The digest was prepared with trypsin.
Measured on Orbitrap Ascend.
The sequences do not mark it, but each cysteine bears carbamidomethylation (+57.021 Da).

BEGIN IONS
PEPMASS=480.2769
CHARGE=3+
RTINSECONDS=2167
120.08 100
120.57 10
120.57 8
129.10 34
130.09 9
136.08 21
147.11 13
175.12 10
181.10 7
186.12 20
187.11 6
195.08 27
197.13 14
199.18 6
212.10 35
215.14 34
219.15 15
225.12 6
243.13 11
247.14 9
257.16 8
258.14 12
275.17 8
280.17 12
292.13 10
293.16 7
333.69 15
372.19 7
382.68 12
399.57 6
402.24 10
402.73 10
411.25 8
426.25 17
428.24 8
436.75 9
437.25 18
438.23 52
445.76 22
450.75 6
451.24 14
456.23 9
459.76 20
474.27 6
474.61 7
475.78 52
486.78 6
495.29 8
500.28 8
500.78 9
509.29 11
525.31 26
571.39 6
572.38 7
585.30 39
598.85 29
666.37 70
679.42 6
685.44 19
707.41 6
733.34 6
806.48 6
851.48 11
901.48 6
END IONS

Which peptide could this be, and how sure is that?
ELFVVGKPIGHSR [0.99]

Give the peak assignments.
imm. F: 120.08
y6: 666.37
y9++: 475.78
a2: 215.14
y11++: 598.85
y10++: 525.31
y8++: 426.25
y6++: 333.69
b2: 243.13
y8: 851.48
y1: 175.12
y4: 456.23
prec-H2O+++ isotope: 474.61
b3-H2O: 372.19
y11+++: 399.57
prec-H2O+++: 474.27
b2-H2O: 225.12